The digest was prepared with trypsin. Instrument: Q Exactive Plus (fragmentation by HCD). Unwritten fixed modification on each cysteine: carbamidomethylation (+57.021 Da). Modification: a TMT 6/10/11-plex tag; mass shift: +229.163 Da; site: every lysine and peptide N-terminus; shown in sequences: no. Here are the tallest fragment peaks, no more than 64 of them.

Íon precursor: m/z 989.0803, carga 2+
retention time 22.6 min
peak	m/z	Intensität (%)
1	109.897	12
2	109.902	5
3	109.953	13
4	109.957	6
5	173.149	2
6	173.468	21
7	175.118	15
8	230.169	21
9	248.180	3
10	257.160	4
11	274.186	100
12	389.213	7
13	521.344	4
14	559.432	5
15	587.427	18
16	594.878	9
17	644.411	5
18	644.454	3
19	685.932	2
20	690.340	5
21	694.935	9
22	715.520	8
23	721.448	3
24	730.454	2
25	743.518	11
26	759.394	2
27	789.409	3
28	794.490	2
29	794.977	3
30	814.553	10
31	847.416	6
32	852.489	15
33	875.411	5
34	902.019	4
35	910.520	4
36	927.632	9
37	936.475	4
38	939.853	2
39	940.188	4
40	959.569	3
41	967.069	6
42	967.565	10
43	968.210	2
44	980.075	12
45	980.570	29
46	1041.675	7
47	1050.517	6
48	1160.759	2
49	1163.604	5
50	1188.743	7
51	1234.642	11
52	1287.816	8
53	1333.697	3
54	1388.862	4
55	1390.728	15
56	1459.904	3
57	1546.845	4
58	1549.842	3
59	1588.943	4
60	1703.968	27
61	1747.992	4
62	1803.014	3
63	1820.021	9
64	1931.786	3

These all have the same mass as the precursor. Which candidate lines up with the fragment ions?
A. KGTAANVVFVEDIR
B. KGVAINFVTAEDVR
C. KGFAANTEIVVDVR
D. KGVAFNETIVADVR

KGVAINFVTAEDVR, option B. Matched b and y fragment ions: 7 for A, 30 for B, 13 for C and 17 for D.

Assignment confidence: 99%
Ion assignments: 274.186: y2, 980.570: precursor-NH3++, 1703.968: b12, 230.169: whole tag, 587.427: b1, 1390.728: y13, 175.118: y1, 852.489: b12++, 980.075: precursor-H2O++, 1234.642: y11, 743.518: b3, 814.553: b4, 694.935: b9++, 594.878: b7++, 927.632: b5, 1287.816: b8, 715.520: a3, 1041.675: b6, 389.213: y3, 1188.743: b7, 1050.517: y9, 644.411: b8++, 690.340: y6, 559.432: a1, 1163.604: y10, 902.019: b13++, 1588.943: b11, 1388.862: b9, 257.160: y2-NH3, 936.475: y8, 721.448: b10-H2O++, 794.977: b11++, 789.409: y7, 1459.904: b10, 1333.697: y12, 644.454: b2, 730.454: b10++, 1160.759: a7, 685.932: b9-H2O++